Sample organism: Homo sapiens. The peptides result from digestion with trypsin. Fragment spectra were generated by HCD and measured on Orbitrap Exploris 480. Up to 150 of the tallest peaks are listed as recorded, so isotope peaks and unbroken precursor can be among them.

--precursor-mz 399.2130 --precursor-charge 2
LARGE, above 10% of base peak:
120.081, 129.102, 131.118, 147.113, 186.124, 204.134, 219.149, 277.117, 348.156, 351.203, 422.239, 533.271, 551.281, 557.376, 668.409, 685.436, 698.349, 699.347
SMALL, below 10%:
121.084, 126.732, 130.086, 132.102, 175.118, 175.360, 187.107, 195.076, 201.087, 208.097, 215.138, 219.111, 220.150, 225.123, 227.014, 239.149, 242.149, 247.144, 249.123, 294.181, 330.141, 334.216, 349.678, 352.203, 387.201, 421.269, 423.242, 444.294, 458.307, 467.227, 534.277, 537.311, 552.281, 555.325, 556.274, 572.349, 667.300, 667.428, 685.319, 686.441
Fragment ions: y1 +K 147.11, y2 +G 204.13, y3 +F 351.20, y4 +A 422.24, y5 +E 551.28, y6 +F 698.35, y6^2 349.68, b2 +VF 247.14, y1-H2O 129.10, y1-NH3 130.09, y2-H2O 186.12, y2-NH3 187.11, y5-H2O 533.27, a2 219.15, internal EA 201.09, internal AF 219.11, internal FE-CO 249.12, internal FE 277.12, internal FEA 348.16, imm. F 120.08, imm. F M+1 121.08, a2 M+1 220.15, y3 M+1 352.20, y4 M+1 423.24, y5-H2O M+1 534.28, y5 M+1 552.28, y6 M+1 699.35
Proposed peptide: VFEAFGK
Assignment confidence: 99%
Elemental formula: C39H56N8O10 | Precursor mass error: -0.6 ppm | Share of listed intensity explained: 68% | Bonds covered: 6 of 6 | From protein: Poly(U)-binding-splicing factor PUF60 (PUF60, Q9UHX1) | Protein positions: 245-251 | Specificity: one end was not made by the enzyme | Stretches of unproven order: none